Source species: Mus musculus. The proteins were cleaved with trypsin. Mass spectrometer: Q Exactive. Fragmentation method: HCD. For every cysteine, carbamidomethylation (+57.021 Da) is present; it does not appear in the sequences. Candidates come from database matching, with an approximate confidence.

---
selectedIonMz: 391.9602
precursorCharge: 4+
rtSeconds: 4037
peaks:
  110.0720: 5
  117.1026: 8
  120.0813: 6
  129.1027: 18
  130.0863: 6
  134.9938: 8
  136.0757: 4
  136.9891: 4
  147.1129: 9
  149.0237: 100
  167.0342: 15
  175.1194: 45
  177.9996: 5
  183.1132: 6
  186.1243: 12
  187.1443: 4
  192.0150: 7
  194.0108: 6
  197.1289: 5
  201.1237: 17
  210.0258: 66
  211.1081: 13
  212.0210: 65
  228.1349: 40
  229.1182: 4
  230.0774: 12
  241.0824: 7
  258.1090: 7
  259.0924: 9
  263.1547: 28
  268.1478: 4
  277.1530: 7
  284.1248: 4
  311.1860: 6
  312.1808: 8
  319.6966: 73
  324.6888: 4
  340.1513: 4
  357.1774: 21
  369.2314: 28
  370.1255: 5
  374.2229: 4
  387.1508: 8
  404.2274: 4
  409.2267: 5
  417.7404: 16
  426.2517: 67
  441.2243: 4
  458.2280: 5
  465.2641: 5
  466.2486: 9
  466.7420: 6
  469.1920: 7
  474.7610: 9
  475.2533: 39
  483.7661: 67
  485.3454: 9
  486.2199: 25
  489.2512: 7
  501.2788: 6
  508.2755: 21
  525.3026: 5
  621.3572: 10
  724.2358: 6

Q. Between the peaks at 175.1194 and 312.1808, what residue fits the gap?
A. The difference is 137.0614, which corresponds to histidine (H), residue mass 137.0589.

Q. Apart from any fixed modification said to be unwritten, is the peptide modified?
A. No, none.

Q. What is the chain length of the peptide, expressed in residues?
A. 13 residues long.

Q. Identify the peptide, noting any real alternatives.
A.
1. VQEEIDNVIGRHR [0.99]

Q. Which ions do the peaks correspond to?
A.
110.0720,imm(H)
175.1194,y1
201.1237,int(ID-CO)
211.1081,b2-NH3
228.1349,b2
229.1182,int(ID)
230.0774,int(DN)
241.0824,int(EE-H2O)
258.1090,int(QE)
259.0924,int(EE)
263.1547,y4(2+)
311.1860,y5-NH3(2+)
312.1808,y2
319.6966,y5(2+)
340.1513,b3-NH3
357.1774,b3
369.2314,y6(2+)
387.1508,int(QEE)
417.7404,y7-NH3(2+)
426.2517,y7(2+)
458.2280,a4
469.1920,b4-NH3
474.7610,y8-H2O(2+)
475.2533,y8-NH3(2+)
483.7661,y8(2+)
486.2199,b4
489.2512,y12(3+)
508.2755,y4-NH3
525.3026,y4
621.3572,y5-NH3

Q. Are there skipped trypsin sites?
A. 1, C-terminal to R11.

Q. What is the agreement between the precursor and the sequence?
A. The deviation from the calculated m/z of 391.9602 is 0.0 ppm.

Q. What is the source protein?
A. Cytochrome P450 2C40 (Cyp2c40, P56657), residues 323 to 335 (not unique: other genes encoding it, 3).